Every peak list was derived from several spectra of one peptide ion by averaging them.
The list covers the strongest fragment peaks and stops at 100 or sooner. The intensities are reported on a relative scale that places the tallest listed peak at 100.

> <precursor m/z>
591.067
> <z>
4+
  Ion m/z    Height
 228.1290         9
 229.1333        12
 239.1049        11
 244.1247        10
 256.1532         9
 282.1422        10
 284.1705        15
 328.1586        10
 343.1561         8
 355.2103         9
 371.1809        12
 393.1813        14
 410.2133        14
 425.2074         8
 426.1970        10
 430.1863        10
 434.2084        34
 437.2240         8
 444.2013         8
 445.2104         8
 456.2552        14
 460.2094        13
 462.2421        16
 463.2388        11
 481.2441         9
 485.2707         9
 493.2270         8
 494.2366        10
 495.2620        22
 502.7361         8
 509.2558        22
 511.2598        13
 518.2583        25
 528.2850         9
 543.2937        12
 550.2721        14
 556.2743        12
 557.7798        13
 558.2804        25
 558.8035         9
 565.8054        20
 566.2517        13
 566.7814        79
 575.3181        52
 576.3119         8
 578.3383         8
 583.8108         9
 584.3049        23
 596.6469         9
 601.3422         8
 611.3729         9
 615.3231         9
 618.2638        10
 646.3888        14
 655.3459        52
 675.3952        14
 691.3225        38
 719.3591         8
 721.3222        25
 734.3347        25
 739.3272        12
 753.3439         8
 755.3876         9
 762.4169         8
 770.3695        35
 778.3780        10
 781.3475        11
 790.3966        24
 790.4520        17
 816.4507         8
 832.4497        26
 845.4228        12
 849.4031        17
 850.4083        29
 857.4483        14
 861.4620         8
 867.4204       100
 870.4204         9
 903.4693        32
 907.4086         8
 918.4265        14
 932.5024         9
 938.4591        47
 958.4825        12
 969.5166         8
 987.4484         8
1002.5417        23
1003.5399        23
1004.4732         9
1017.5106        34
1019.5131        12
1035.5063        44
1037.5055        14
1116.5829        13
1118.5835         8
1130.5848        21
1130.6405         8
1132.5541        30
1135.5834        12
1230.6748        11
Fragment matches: {"y2": 284.17, "y3": 355.21, "y4": 456.26, "y5": 584.30, "y6": 655.35, "y7": 770.37, "y8": 867.42, "y8 2+": 434.21, "y9": 938.46, "y10": 1035.51, "y10 2+": 518.26, "y11": 1132.55, "y11 2+": 566.78, "y18 2+": 903.47, "b2": 228.13, "b5": 556.27, "b9": 918.43, "b10": 1017.51, "b10 2+": 509.26, "b11": 1130.58, "b11 2+": 565.81, "b12 2+": 615.32, "y7-NH3": 753.34, "y8-H2O": 849.40, "y8-NH3": 850.41, "y8-H2O 2+": 425.21, "y11-H2O 2+": 557.78, "y11-NH3 2+": 558.28, "b3-NH3": 282.14, "b17-NH3 2+": 845.42, "a5": 528.29, "PGHAV internal": 462.24, "PGHAVL internal": 575.32, "PGHAVL internal iso1": 576.31}
Shortlist:
- INAAWPGHAVLVPPAPDAQTAHK: 0.99
Modified residues: none; Formula: C108H165N31O29

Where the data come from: This sample is of Zea mays origin. Fragmented by CID.